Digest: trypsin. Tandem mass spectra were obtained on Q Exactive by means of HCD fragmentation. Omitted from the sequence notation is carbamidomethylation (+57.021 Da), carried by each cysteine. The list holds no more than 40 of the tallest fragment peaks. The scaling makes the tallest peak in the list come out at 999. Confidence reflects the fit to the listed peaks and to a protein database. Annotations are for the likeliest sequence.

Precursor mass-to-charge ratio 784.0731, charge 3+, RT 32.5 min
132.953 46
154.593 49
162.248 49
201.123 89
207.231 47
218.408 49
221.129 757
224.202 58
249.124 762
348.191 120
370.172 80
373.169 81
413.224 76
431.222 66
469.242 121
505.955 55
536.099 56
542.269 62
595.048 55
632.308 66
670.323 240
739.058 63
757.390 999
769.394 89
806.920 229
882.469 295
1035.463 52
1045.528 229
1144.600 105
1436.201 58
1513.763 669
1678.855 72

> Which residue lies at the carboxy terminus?
Arginine, R.

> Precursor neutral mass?
Taking the proton mass 1.00728 off the m/z and then multiplying by 3 gives 2349.197 Da.

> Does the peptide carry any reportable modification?
Modifications to report: none.

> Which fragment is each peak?
413.224	y3 +THR
542.269	y4 +E
670.323	y5 +Q
769.394	y6 +V
882.469	y7 +L
1045.528	y8 +Y
1144.600	y9 +V
1513.763	y13
757.390	y13++
806.920	y14++ +V
249.124	b2 +TF
348.191	b3 +V
431.222	b4-H2O
221.129	a2
201.123	int. VT
370.172	int. PGSQ
469.242	int. PGSQV

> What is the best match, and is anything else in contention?
TFVTTSTVPGSQVYLVQETHR
Match confidence: very strong

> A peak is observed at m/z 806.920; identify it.
The peak at m/z 806.920 is the ion y14++, which here means the last 14 residues (VPGSQVYLVQETHR), charge 2+.

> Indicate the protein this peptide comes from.
Paramyosin (A0A2P0XJ16), residues 854 to 874 (other genes whose proteins hold it: 1).